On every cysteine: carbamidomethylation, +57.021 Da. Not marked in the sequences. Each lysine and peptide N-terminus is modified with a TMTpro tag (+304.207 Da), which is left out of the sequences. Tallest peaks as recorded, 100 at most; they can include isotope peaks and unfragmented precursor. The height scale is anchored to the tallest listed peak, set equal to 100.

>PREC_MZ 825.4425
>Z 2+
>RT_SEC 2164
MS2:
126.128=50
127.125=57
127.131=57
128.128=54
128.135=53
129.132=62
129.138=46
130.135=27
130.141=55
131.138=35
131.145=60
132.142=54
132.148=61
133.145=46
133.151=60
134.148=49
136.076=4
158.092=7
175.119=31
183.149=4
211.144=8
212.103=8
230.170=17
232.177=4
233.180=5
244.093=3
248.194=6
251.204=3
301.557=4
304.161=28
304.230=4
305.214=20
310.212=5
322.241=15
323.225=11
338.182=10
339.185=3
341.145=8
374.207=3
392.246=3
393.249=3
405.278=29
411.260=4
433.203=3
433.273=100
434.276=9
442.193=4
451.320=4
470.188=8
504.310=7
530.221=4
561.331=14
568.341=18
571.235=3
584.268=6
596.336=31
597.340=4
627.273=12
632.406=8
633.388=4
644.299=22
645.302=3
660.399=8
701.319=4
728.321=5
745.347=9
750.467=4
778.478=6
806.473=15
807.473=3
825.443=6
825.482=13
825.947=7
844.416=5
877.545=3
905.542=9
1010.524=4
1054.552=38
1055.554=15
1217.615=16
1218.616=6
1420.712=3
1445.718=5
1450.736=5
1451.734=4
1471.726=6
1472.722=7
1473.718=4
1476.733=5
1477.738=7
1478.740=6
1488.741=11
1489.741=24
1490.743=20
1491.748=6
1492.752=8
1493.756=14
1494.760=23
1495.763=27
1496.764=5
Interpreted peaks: reporter ion at 126.128; reporter ion at 127.125; reporter ion at 127.131; reporter ion at 128.128; reporter ion at 128.135; reporter ion at 129.132; reporter ion at 129.138; reporter ion at 130.135; reporter ion at 130.141; reporter ion at 131.138; reporter ion at 131.145; reporter ion at 132.142; reporter ion at 132.148; reporter ion at 133.145; reporter ion at 133.151; reporter ion at 134.148; imm Y at 136.076; y_1-NH3 at 158.092; y_1 at 175.119; int(PL-CO) at 183.149; int(PL) at 211.144; int(PN) at 212.103; int(NE) at 244.093; y_2 at 304.161; intact tag at 305.214; int(PLV) at 310.212; int(PNE) at 341.145; int(YPL) at 374.207; a_1 at 405.278; int(PLVT) at 411.260; y_3 at 433.203; b_1 at 433.273; b_1 isotope at 434.276; int(TPNE) at 442.193; int(PNEE) at 470.188; y_4-NH3 at 530.221; a_2 at 568.341; b_2 at 596.336; b_2 isotope at 597.340; y_5-NH3 at 627.273; y_5 at 644.299; y_5 isotope at 645.302; y_6-NH3 at 728.321; y_6 at 745.347; a_4 at 778.478; b_4 at 806.473; b_4 isotope at 807.473; precursor^2 at 825.443; precursor^2 isotope at 825.947; y_7 at 844.416; a_5 at 877.545; b_5 at 905.542; y_9 at 1054.552; y_9 isotope at 1055.554; y_10 at 1217.615; y_10 isotope at 1218.616
Candidate peptides:
1. QYPLVTPNEER [confident, 99%]
Modifications: only the fixed ones
Error: -2.5 ppm
Matched intensity: 79%
Bond coverage: 8 of 10
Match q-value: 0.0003
Organism: Rattus norvegicus
Neutral mass: 1648.870 Da
Residues whose order the peaks leave open: P3-L4, P7-N8

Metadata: Sample organism: Rattus norvegicus. Conditions of this sample: material: whole brain. The protein sample was treated with trypsin for digestion. Recorded with HCD fragmentation (instrument: Orbitrap Fusion).